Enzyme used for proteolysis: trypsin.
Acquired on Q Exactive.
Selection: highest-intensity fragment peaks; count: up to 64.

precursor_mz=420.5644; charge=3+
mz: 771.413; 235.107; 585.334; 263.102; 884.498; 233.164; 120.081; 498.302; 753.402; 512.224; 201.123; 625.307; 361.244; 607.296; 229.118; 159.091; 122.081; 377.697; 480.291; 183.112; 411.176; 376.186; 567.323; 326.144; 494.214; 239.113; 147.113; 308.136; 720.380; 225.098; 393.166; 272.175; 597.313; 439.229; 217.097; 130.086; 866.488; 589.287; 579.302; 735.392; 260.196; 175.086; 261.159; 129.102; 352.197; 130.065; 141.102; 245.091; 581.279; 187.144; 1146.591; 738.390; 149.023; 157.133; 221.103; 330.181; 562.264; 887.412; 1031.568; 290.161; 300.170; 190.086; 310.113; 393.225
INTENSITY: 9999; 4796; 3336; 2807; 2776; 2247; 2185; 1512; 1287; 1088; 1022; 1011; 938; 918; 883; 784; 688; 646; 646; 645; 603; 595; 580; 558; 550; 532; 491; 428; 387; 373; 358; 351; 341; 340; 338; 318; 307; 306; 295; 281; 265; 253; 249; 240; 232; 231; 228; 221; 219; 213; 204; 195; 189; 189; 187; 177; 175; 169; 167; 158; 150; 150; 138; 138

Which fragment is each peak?
y6+ (771.413), int. DF-CO (235.107), y5+ (585.334), int. DF (263.102), y7+ (884.498), int. FI-CO (233.164), Imm-F (120.081), y4+ (498.302), y6-H2O+ (753.402), int. WSHT (512.224), a2+ (201.123), y3+ (361.244), b2+ (229.118), Imm-W (159.091), y6-NH3++ (377.697), y4-H2O+ (480.291), int. WSH (411.176), b3+ (376.186), y5-H2O+ (567.323), int. SHT (326.144), int. HT (239.113), y1+ (147.113), int. SHT-H2O (308.136), int. SH (225.098), int. WSH-H2O (393.166), int. IW-CO (272.175), int. SHTL (439.229), y1-NH3+ (130.086), y7-H2O+ (866.488), y2+ (260.196), int. FI (261.159), y1-H2O+ (129.102), int. HTL (352.197), y9+ (1146.591), int. HT-H2O (221.103), int. DFIW (562.264), y8+ (1031.568), int. IW (300.170)

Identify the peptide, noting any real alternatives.
IDFIWSHTLK 0.99

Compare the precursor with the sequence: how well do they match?
The calculated value is m/z 420.5643, and the resulting error is +0.3 ppm.

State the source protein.
Thioredoxin reductase (trxB, P66010), residues 195 to 204.